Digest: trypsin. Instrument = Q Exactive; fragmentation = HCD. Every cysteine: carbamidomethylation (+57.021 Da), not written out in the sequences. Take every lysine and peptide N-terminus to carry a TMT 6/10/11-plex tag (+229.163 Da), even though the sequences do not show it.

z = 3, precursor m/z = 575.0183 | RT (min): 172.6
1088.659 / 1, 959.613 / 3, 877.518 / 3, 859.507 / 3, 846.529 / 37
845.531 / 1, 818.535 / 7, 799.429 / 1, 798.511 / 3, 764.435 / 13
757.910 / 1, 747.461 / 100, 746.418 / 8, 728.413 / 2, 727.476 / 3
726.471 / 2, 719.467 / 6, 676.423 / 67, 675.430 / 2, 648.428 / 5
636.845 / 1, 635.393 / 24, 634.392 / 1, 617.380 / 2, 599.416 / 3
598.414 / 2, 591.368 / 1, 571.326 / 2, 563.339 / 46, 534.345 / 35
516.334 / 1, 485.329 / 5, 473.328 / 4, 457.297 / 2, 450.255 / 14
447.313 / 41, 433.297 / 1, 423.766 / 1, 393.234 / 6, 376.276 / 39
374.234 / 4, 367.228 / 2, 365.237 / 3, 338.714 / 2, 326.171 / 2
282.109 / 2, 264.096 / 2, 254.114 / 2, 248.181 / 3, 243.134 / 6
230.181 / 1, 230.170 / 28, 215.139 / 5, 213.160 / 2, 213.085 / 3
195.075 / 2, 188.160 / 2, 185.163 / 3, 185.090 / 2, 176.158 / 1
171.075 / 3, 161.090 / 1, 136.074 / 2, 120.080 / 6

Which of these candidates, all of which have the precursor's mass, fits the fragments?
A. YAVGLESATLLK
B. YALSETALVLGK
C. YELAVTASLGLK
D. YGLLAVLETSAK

Option: D; peptide: YGLLAVLETSAK. Matched ions (b and y): 3 for A, 3 for B, 2 for C and 14 for D.

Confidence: very strong, 99%
Ions assigned:
376.276: y(1)
447.313: y(2)
534.345: y(3)
635.393: y(4)
764.435: y(5)
877.518: y(6)
393.234: b(1)
450.255: b(2)
563.339: b(3)
676.423: b(4)
747.461: b(5)
846.529: b(6)
959.613: b(7)
1088.659: b(8)
516.334: y(3)-H2O
617.380: y(4)-H2O
746.418: y(5)-H2O
859.507: y(6)-H2O
365.237: a(1)
648.428: a(4)
719.467: a(5)
818.535: a(6)
185.163: internal-VL-CO
213.160: internal-VL
215.139: internal-LE-CO
243.134: internal-LE
136.074: immonium Y
230.170: intact tag